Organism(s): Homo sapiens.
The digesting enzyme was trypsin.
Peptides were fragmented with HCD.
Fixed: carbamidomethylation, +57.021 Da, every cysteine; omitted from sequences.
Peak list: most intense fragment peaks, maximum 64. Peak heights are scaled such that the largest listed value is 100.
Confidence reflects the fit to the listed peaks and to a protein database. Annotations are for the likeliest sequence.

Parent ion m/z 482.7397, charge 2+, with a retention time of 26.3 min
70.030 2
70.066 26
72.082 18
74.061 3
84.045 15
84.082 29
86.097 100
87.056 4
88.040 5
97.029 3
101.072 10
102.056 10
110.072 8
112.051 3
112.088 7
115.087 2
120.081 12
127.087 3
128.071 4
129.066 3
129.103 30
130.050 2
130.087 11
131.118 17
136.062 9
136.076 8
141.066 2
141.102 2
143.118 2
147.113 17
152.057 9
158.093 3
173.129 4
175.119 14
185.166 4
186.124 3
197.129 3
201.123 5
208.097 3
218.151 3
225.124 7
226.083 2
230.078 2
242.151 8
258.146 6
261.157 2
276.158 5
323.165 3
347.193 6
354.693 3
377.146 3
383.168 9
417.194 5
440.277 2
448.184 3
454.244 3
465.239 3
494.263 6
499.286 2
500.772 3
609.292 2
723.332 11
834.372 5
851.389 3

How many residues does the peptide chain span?
Number of residues: 8.

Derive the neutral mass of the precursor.
M = (m/z − 1.00728) × 2 = 963.465 Da.

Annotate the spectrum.
147.113: y1
276.158: y2
347.193: y3
494.263: y4
609.292: y5
723.332: y6
851.389: y7
242.151: b2
129.103: y1-H2O
130.087: y1-NH3
258.146: y2-H2O
834.372: y7-NH3
417.194: y7-H2O++
225.124: b2-NH3
377.146: internal-NDF
448.184: internal-NDFA
84.045: immonium E-H2O
84.082: immonium K-NH3
86.097: immonium L/I
87.056: immonium N
88.040: immonium D
101.072: immonium Q
102.056: immonium E
120.081: immonium F

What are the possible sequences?
LQNDFAEK
Chance of being right: 0.99

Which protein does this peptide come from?
Homeobox protein cut-like 1 (CUX1, P39880), residues 168 to 175.

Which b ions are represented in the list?
b2.

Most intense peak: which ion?
m/z 86.097 corresponds to immonium L/I, i.e. the immonium ion of leucine or isoleucine.